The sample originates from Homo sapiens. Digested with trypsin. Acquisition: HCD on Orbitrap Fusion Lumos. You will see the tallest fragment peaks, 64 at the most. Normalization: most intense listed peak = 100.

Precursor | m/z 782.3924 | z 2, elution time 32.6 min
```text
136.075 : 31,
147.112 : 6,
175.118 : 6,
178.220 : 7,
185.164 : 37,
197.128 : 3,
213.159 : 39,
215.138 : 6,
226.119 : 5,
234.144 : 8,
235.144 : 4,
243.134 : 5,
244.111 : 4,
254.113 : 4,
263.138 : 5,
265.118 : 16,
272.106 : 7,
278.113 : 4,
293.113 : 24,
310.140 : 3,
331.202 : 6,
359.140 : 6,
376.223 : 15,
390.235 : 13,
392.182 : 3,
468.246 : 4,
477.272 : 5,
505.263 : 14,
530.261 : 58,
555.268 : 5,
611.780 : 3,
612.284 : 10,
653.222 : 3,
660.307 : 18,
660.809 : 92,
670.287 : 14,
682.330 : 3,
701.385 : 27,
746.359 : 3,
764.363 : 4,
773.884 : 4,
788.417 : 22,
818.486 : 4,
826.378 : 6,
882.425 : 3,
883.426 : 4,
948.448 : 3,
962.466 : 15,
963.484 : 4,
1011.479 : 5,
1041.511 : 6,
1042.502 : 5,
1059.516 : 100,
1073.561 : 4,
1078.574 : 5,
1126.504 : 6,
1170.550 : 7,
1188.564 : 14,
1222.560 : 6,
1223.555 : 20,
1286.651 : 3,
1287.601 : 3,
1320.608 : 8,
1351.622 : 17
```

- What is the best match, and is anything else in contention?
  1) LVYEPC[+71.0371]SPVDGVSK - very likely

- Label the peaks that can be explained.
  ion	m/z
b9	1059.516
y10^2	530.261
b2	213.159
a2	185.164
Y immonium	136.075
y7	701.385
int. YE	293.113
y8	788.417
y12	1351.622
int. YE-28	265.118
b3	376.223
y9	962.466
b4	505.263
int. PC[+71.0371]SPVD	670.287
y11	1188.564
y4	390.235
y2	234.144
y11-18	1170.550
int. PC[+71.0371]	272.106
y1	147.112
int. PC[+71.0371]S	359.140
b9-18	1041.511
a4	477.272
int. VY	263.138
y10-17	1042.502
prec-17^2	773.884
int. PVDGV	468.246
int. VY-28	235.144
int. PC[+71.0371]-28	244.111
int. PV	197.128
int. VYE	392.182

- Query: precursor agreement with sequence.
  The calculated m/z equals 782.3898; accordingly, the error equals +3.3 ppm.

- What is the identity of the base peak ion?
  The signal at m/z 1059.516 corresponds to b9, namely the first 9 residues (LVYEPCSPV), charge 1+.

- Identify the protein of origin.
  Protein sidekick-2 (SDK2, Q58EX2), residues 1759 to 1772.